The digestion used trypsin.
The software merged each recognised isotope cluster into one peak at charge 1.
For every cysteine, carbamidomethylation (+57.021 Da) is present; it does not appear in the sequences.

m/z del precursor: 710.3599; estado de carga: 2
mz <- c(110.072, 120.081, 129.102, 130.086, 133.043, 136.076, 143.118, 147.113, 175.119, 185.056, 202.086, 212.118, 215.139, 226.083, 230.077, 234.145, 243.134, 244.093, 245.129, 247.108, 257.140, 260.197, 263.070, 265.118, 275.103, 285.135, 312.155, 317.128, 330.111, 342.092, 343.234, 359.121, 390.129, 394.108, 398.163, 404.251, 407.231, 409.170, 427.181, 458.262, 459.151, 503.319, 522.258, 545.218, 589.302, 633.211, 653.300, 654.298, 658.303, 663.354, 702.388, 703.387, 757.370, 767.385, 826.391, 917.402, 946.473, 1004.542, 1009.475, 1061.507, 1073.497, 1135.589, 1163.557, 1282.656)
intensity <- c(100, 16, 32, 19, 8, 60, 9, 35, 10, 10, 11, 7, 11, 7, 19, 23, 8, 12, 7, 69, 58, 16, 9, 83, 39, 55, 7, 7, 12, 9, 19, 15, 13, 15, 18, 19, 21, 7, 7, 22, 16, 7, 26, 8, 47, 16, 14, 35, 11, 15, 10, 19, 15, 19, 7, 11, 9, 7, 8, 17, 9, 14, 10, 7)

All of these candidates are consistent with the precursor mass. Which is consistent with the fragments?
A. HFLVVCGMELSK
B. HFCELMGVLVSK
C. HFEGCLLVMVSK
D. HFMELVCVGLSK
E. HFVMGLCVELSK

D. Matched b and y ions: 6 for A, 5 for B, 5 for C, 14 for D and 6 for E.

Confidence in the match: secure
Ions assigned: immonium H = 110.072 | immonium F = 120.081 | y1-18 = 129.102 | y1-17 = 130.086 | immonium C(cam) = 133.043 | y1 = 147.113 | y2 = 234.145 | a2 = 257.140 | b2 = 285.135 | internal CVG = 317.128 | b3-18 = 398.163 | y4 = 404.251 | y5 = 503.319 | b4 = 545.218 | b5 = 658.303 | y6 = 663.354 | b6 = 757.370 | b7 = 917.402 | y9 = 1004.542 | b9 = 1073.497 | y10 = 1135.589 | y11 = 1282.656